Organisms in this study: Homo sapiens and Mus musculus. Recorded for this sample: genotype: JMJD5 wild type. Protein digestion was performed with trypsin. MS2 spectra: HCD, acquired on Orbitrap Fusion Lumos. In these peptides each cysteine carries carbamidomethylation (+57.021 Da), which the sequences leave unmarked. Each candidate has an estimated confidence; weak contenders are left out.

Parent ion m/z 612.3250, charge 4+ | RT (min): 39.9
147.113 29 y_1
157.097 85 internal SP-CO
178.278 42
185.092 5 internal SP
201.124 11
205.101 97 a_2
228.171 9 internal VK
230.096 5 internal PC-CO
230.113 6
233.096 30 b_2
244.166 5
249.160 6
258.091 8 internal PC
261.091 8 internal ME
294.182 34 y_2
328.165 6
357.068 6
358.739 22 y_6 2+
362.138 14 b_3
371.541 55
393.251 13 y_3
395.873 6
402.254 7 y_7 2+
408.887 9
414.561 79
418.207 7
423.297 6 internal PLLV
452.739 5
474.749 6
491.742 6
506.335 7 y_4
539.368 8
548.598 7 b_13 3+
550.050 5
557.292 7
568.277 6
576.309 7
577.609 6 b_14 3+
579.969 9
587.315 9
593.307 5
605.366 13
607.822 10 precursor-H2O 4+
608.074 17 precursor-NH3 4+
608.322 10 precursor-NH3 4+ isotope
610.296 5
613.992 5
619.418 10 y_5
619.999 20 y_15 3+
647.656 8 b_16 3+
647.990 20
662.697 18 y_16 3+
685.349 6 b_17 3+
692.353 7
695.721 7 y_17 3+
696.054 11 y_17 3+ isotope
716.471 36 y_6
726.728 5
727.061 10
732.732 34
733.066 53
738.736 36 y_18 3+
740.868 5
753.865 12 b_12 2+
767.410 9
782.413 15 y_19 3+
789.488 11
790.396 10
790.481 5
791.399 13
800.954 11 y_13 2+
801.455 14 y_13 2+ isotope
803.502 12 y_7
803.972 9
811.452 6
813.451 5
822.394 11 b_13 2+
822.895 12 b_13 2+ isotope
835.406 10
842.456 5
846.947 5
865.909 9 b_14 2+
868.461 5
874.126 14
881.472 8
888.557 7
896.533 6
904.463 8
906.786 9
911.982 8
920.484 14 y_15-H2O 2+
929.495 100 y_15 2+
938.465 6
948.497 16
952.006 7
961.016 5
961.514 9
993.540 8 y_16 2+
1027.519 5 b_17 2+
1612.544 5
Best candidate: TMEVKPCPFRPYHSPLLVFK (99%)
Mods: only the fixed ones; Formula: C115H176N28O27S2; Intensity explained: 55%; Protein match: Zinc finger C3H1 domain-containing protein (ZFC3H1, O60293); Protein's organism: Homo sapiens; Neutral mass: 2445.271 Da